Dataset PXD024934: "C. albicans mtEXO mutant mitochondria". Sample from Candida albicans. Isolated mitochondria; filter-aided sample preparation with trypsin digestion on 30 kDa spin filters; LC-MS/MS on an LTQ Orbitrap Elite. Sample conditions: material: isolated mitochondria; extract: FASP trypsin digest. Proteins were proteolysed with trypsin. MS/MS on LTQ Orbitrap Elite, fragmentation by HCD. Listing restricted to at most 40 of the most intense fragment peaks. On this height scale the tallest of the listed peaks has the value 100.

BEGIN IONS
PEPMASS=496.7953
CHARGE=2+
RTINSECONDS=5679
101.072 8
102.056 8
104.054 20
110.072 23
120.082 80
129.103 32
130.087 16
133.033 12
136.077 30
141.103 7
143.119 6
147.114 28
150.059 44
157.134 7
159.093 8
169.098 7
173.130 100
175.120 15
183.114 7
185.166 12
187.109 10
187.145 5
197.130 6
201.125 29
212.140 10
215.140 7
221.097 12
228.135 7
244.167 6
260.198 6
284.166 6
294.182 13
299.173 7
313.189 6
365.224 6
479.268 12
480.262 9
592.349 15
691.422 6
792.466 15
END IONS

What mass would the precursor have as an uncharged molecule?
991.576 Da [(m/z − 1.00728) × 2].

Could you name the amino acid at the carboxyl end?
Lysine, K.

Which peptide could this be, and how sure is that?
SLTVLNAFK, confident

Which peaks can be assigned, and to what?
immonium F 120.082, y1-18 129.103, y1-17 130.087, y1 147.114, a2 173.130, b2-18 183.114, internal-LT-28 187.145, internal-LT-18 197.130, b2 201.125, internal-LT 215.140, internal-LN 228.135, b3-18 284.166, y2 294.182, internal-LNA 299.173, y3 365.224, y4 479.268, y5 592.349, y6 691.422, y7 792.466

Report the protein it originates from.
Small ribosomal subunit protein mS29 (CAALFM_C602370CA, A0A1D8PPW1), residues 119 to 127.

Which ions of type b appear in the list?
b2.